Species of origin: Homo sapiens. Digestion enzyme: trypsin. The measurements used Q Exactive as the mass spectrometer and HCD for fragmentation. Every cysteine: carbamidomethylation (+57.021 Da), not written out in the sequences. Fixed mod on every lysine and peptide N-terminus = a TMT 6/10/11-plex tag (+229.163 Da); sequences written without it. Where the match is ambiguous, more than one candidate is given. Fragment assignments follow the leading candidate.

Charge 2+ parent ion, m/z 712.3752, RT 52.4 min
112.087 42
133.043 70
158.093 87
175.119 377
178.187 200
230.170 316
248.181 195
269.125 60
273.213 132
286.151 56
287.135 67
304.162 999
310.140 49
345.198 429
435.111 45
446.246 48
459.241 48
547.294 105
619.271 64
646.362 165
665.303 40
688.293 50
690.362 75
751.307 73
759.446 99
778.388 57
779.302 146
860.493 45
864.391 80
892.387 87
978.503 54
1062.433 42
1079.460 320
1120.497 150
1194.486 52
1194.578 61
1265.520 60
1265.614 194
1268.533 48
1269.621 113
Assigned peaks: y1 +R (175.119), y6 (665.303), y7 +L (778.388), y9 +TV (978.503), b2 +SE (446.246), b3 +T (547.294), b4 +V (646.362), b5 +L (759.446), b6 +T (860.493), y1-NH3 (158.093), imm R-NH3 (112.087), imm C(cam) (133.043), whole tag (230.170)
Match: SETVLTCATGR
Confidence in the match: 99%
Other contenders: -
Modifications: only the fixed ones; Molecular formula: C55[13C]4H103N16[15N]O21S; Calculated mass: 1422.7340 Da; Cleavages seen: 6 of 10; Order not fixed by the main ion series: S1-E2, C7-G10
Probably co-isolated: DNCCILDER/2 at m/z 712.33, with y2 (304.162), b2 (459.241), b3 (619.271), b4 (779.302), b5 (892.387), y8 (1079.460), b7 (1120.497)